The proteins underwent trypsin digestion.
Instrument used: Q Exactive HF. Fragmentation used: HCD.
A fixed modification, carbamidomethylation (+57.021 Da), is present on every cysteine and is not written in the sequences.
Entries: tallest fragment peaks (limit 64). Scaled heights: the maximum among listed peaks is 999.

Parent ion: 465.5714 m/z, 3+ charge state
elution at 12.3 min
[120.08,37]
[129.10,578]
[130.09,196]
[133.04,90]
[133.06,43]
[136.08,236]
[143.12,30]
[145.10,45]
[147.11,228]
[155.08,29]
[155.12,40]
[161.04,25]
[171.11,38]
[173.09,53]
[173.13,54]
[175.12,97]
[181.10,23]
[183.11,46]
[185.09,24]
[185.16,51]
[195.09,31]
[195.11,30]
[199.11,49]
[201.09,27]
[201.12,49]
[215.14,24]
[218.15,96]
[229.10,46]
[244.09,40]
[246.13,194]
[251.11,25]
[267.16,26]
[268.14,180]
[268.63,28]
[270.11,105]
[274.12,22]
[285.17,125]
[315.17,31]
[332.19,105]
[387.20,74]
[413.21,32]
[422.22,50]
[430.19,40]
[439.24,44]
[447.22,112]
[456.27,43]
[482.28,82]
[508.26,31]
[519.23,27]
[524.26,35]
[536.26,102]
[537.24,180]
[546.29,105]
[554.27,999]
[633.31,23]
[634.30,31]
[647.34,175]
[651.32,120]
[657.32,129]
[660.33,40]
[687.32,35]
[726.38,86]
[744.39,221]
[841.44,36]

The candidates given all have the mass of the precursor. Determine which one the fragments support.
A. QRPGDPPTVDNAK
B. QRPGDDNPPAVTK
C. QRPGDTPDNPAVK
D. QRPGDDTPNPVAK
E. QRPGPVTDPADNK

A.

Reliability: 99%
Ion assignments: 147.11 (y1); 218.15 (y2); 332.19 (y3); 447.22 (y4); 546.29 (y5); 647.34 (y6); 744.39 (y7); 841.44 (y8); 285.17 (b2); 439.24 (b4); 554.27 (b5); 651.32 (b6); 129.10 (y1-H2O); 130.09 (y1-NH3); 201.12 (y2-NH3); 315.17 (y3-NH3); 430.19 (y4-NH3); 726.38 (y7-H2O); 267.16 (b2-H2O); 268.14 (b2-NH3); 422.22 (b4-NH3); 536.26 (b5-H2O); 537.24 (b5-NH3); 268.63 (b5-H2O++); 633.31 (b6-H2O); 634.30 (b6-NH3); 155.08 (PG internal); 171.11 (PT-CO internal); 181.10 (PT-H2O internal); 195.11 (PP internal); 199.11 (PT internal); 270.11 (PGD internal); 413.21 (PTVD internal)